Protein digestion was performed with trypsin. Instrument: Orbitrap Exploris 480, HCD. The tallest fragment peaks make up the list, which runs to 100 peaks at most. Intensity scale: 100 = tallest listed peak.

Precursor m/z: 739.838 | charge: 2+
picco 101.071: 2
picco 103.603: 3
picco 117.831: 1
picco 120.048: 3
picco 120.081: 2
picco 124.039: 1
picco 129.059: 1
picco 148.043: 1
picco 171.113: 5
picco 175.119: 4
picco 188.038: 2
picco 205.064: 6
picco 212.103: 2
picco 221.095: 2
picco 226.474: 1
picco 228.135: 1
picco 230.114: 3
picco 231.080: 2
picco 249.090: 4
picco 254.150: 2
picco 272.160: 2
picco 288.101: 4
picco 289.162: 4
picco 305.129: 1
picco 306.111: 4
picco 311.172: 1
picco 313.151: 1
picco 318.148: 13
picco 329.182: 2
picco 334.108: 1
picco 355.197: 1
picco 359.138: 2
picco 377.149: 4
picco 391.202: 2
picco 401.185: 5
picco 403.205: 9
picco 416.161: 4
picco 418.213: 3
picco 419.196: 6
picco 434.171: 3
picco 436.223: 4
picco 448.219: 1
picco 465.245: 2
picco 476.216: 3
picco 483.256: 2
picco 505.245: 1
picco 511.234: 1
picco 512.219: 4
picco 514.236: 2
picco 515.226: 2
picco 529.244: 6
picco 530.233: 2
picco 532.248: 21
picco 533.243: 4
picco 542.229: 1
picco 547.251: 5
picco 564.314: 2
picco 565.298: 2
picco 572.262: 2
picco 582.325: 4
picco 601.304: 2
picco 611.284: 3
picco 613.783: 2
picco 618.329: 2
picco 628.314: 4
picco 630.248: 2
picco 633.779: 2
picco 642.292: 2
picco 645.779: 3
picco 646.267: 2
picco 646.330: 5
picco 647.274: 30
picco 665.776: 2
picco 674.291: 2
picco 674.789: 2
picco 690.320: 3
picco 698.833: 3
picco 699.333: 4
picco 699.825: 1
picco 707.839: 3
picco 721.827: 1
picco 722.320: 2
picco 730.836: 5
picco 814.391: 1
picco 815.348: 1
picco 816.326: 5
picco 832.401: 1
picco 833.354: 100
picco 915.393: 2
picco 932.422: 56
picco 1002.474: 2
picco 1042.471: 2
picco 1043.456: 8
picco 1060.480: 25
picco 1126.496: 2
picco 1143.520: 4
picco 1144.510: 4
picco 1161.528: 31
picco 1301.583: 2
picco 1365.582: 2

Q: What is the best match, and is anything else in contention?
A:
1. LGM[+15.9949]TQVWDENNR: 99%

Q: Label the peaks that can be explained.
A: 101.07 [Imm-Q]; 171.11 [b2]; 175.12 [y1]; 205.06 [internal GM[+15.9949]]; 212.10 [internal TQ-H2O]; 221.10 [internal M[+15.9949]T-CO]; 228.14 [internal QV]; 230.11 [internal TQ]; 231.08 [internal M[+15.9949]T-H2O]; 249.09 [internal M[+15.9949]T]; 254.15 [b3-CH4SO]; 288.10 [internal GM[+15.9949]T-H2O]; 289.16 [y2]; 306.11 [internal GM[+15.9949]T]; 311.17 [internal TQV-H2O]; 318.15 [b3]; 329.18 [internal TQV]; 355.20 [b4-CH4SO]; 359.14 [internal M[+15.9949]TQ-H2O]; 377.15 [internal M[+15.9949]TQ]; 391.20 [a4]; 401.19 [b4-H2O]; 403.21 [y3]; 419.20 [b4]; 434.17 [internal GM[+15.9949]TQ]; 476.22 [internal M[+15.9949]TQV]; 483.26 [b5-CH4SO]; 514.24 [y4-H2O]; 515.23 [y4-NH3]; 529.24 [b5-H2O]; 530.23 [b5-NH3]; 532.25 [y4]; 547.25 [b5]; 572.26 [y9-H2O++]; 582.33 [b6-CH4SO]; 628.31 [b6-H2O]; 630.25 [y5-NH3]; 645.78 [y10-H2O++]; 646.27 [y10-NH3++]; 647.27 [y5]; 674.29 [y11-H2O++]; 674.79 [y11-NH3++]; 707.84 [prec-CH4SO++]; 730.84 [prec-H2O++]; 814.39 [b7-H2O]; 815.35 [y6-H2O]; 816.33 [y6-NH3]; 832.40 [b7]; 833.35 [y6]; 915.39 [y7-NH3]; 932.42 [y7]; 1042.47 [y8-H2O]; 1043.46 [y8-NH3]; 1060.48 [y8]; 1143.52 [y9-H2O]; 1144.51 [y9-NH3]; 1161.53 [y9]; 1301.58 [y11-CH4SO]; 1365.58 [y11]

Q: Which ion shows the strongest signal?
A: m/z 833.354 is labelled y6, which refers to the last 6 residues (WDENNR), charge 1+.